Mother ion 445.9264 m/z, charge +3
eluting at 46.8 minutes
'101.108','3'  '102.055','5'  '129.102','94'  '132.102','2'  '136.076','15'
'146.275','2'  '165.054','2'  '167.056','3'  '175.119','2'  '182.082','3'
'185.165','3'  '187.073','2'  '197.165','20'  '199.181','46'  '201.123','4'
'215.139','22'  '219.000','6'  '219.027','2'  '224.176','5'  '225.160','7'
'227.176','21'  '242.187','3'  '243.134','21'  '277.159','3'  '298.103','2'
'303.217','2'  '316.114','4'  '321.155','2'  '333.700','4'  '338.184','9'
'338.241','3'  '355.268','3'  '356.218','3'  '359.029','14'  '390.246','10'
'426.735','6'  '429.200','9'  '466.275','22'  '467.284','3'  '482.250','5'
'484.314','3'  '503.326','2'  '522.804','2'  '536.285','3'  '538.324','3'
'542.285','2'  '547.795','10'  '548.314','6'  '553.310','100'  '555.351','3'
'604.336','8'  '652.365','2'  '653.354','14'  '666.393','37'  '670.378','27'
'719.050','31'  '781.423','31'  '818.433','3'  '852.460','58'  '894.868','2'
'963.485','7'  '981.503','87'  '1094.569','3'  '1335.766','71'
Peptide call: KLIEADISKRY 0.99
Modifications: none
Elemental formula: C60H102N16O18
Mass error: +1.2 ppm
Explained intensity: 77%
Bonds covered: 10 of 10
Taxon: Homo sapiens
Ion assignments: y1 (182.082); y2 (338.184); y3 (466.275); y4 (553.310); y4++ (277.159); y5 (666.393); y5++ (333.700); y6 (781.423); y7 (852.460); y7++ (426.735); y8 (981.503); y9++ (547.795); y10++ (604.336); b2 (242.187); b3 (355.268); b4 (484.314); b5 (555.351); b6 (670.378); y2-NH3 (321.155); y4-NH3 (536.285); y8-H2O (963.485); y8-H2O++ (482.250); b2-H2O (224.176); b2-NH3 (225.160); b3-NH3 (338.241); b4-NH3 (467.284); b5-NH3 (538.324); b6-H2O (652.365); b6-NH3 (653.354); a1 (101.108); p (1335.766); AD internal (187.073); LI-CO internal (199.181); IS internal (201.123); IE-CO internal (215.139); LI internal (227.176); IE internal (243.134); EAD-H2O internal (298.103); EAD internal (316.114); LIE internal (356.218); IEAD internal (429.200); Imm-E (102.055); Imm-Y (136.076)

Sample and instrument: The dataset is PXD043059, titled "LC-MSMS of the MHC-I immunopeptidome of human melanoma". The sample was prepared from Homo sapiens. Sample conditions: extract: MHC class I immunoprecipitated peptides. No protease step here; the peptides were measured undigested. The instrument was orbitrap.